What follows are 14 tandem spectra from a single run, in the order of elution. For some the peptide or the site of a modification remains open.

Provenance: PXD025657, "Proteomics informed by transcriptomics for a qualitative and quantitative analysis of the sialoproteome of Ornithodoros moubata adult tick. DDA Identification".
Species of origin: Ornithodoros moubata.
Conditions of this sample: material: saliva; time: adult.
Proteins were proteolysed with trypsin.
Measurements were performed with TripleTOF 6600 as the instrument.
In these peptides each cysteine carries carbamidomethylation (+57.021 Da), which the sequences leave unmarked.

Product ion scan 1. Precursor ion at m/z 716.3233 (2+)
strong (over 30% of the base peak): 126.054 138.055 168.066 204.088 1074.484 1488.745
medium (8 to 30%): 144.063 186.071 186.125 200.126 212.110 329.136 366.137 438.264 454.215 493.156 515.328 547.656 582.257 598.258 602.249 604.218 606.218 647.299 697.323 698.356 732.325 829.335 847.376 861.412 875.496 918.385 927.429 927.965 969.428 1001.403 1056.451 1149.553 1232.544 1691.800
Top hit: no confident match

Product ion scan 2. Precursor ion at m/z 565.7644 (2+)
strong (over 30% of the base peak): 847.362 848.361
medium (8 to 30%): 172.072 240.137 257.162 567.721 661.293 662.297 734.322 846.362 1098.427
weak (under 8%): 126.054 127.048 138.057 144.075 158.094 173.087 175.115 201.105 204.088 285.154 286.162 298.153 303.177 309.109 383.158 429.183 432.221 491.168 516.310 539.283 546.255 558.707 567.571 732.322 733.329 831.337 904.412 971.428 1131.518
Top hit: unassigned

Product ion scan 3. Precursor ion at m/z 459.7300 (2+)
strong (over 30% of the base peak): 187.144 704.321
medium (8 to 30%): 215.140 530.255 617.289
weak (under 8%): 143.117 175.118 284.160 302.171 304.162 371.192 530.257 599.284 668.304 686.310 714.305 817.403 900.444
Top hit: TLEVDGER
Reliability: 70%
Also possible: something else (30%)
Peaks accounted for: y(1) (175.12); a(2) (187.14); b(2) (215.14); y(2) (304.16); y(6)-H2O (686.31); y(6) (704.32); y(7) (817.40)

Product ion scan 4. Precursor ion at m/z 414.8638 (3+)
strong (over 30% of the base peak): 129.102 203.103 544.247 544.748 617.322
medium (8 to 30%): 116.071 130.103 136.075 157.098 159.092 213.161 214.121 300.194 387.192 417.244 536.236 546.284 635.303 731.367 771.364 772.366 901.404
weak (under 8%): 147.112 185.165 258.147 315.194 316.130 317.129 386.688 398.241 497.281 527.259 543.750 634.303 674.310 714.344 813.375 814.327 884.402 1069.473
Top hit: GVWEHTEEQK
Reliability: 90%
Peaks accounted for: a(2) (129.10); y(1) (147.11); b(2) (157.10); W immonium (159.09); y(2)-NH3 (258.15); y(3)-NH3 (387.19); y(8)(2+) (543.75); y(5) (634.30); y(6) (771.36); y(8)-NH3 (1069.47)

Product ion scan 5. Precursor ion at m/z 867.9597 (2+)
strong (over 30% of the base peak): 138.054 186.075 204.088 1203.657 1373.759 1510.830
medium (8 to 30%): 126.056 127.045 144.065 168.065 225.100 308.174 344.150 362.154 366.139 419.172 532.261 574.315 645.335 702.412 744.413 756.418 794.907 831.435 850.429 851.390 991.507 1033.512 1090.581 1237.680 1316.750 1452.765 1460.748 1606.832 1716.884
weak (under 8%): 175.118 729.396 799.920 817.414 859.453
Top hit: SHHGLIVSSDKEGIQK
Reliability: 99%
Peaks accounted for: b(2) (225.10); int(HGL) (308.17); b(3)-H2O (344.15); b(3) (362.15); b(4) (419.17); b(5) (532.26); y(5) (574.32); b(6) (645.34); y(6) (702.41); b(7) (744.41); b(15)(2+) (794.91); b(8) (831.44); prec-NH3(2+) (859.45); y(9) (991.51); b(10) (1033.51); y(10) (1090.58); y(11) (1203.66); y(12) (1316.75); y(13) (1373.76); b(14) (1460.75); y(14) (1510.83)

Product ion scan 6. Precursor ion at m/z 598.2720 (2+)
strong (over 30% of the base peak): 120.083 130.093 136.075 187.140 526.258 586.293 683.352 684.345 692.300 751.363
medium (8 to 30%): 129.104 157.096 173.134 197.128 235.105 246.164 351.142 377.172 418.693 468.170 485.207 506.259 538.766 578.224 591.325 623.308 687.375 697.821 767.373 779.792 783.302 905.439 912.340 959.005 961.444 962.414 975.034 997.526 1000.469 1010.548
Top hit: FSDYPPENAR
Reliability: 55%
Also possible: something else (45%)
Peaks accounted for: F immonium (120.08); Y immonium (136.08); b(2) (235.11); y(5) (586.29); y(6) (683.35); y(8) (961.44)

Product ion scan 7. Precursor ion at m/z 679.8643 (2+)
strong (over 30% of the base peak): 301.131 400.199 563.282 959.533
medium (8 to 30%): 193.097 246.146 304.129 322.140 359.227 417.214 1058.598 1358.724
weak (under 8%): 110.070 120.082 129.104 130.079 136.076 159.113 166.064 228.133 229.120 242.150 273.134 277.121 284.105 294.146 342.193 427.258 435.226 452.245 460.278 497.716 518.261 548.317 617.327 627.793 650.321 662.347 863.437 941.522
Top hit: YHVPTNVPYLR
Reliability: 90%
Peaks accounted for: H immonium (110.07); Y immonium (136.08); a(2) (273.13); b(2) (301.13); b(3) (400.20); y(4) (548.32); y(8)-H2O (941.52); y(8) (959.53); y(9) (1058.60); prec (1358.72)

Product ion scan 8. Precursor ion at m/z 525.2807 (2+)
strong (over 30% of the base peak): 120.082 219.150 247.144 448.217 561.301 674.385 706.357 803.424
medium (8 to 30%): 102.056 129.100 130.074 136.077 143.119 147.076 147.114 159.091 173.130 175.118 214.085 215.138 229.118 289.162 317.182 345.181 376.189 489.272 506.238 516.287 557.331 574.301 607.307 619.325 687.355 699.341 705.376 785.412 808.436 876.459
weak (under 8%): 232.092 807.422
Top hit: FVELIDSAR
Reliability: 70%
Also possible: something else (30%)
Peaks accounted for: E immonium (102.06); F immonium (120.08); y(1) (175.12); a(2) (219.15); int(VE) (229.12); b(2) (247.14); b(3) (376.19); y(4) (448.22); b(4) (489.27); prec-H2O(2+) (516.29); y(5) (561.30); y(6) (674.39); y(7)-H2O (785.41); y(7) (803.42)

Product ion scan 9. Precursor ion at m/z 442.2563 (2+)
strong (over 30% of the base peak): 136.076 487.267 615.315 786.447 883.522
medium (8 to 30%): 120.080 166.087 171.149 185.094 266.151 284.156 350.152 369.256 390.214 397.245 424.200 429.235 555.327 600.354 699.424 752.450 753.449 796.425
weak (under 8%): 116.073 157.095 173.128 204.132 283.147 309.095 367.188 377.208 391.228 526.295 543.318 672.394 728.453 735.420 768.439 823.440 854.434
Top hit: unknown

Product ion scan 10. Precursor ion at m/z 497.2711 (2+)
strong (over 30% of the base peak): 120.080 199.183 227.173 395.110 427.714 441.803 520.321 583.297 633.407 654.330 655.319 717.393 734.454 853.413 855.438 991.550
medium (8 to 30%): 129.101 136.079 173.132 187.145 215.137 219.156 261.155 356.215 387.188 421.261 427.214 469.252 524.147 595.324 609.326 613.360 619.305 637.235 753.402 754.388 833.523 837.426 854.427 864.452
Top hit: no confident match

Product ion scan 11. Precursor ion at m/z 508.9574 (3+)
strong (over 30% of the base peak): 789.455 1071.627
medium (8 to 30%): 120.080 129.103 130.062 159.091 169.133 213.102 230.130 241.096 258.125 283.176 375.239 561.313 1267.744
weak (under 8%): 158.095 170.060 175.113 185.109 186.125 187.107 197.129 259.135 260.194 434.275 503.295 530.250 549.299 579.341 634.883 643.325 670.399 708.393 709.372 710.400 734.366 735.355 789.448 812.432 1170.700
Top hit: WAPVPGKPFDAVLK
Reliability: 90%
Peaks accounted for: F immonium (120.08); y(1)-H2O (129.10); W immonium (159.09); int(PV-CO) (169.13); int(GK) (186.13); int(PV) (197.13); a(2) (230.13); b(2) (258.13); y(2) (260.19); int(PGK) (283.18); y(7) (789.45); y(10) (1071.63); y(11) (1170.70); y(12) (1267.74)

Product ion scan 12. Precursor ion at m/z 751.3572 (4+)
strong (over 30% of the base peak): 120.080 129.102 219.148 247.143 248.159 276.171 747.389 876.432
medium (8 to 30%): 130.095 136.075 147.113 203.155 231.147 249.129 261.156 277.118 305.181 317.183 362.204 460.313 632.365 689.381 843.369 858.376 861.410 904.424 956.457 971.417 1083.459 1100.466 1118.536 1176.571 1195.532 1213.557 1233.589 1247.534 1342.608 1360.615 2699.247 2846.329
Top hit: GVFHGIDNFINEASFMSM[Oxidation]IGTTP[Oxidation]GWGGK
Reliability: 25%
Also possible: GVFHGIDNFINEASFM[Oxidation]SMIGTTP[Oxidation]GWGGK (15%); something else (60%)
Same sequence; the site is what is uncertain.
Peaks accounted for for the first candidate: F immonium (120.08); a(2) (129.10); y(1) (147.11); y(3) (261.16); a(3) (276.17); y(9) (876.43); y(11)-H2O (1118.54); y(25) (2699.25); y(26) (2846.33)

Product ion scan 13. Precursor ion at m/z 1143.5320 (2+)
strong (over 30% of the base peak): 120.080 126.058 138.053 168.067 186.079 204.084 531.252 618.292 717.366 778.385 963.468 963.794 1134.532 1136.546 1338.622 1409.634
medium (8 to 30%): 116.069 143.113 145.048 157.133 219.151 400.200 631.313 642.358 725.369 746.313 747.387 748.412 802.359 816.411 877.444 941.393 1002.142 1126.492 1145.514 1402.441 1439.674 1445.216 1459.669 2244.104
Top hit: YAAGSVQSLAADSSNFVPTHTY
Reliability: 60%
Also possible: something else (40%)
Peaks accounted for: F immonium (120.08); b(6)-H2O (531.25); y(5) (618.29); y(6) (717.37); b(9) (877.44); b(12) (1134.53); y(12) (1338.62); y(13) (1409.63)

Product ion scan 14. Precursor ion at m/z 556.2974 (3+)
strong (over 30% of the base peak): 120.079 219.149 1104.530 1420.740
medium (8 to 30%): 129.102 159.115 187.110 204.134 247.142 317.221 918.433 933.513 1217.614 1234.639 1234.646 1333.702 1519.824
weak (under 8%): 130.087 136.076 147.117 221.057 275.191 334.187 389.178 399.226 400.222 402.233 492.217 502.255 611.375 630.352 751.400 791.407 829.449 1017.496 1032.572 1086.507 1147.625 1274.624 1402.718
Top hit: FVSVSDVFRPTDLGK
Reliability: 99%
Peaks accounted for: F immonium (120.08); y(1)-H2O (129.10); y(1)-NH3 (130.09); y(3)(2+) (159.12); y(2)-NH3 (187.11); y(2) (204.13); a(2) (219.15); b(2) (247.14); y(3) (317.22); y(6) (630.35); y(14)-H2O(2+) (751.40); y(8) (933.51); y(9) (1032.57); y(10) (1147.63); b(11)-H2O (1217.61); y(11) (1234.65); y(12) (1333.70); y(13)-H2O (1402.72); y(13) (1420.74); y(14) (1519.82)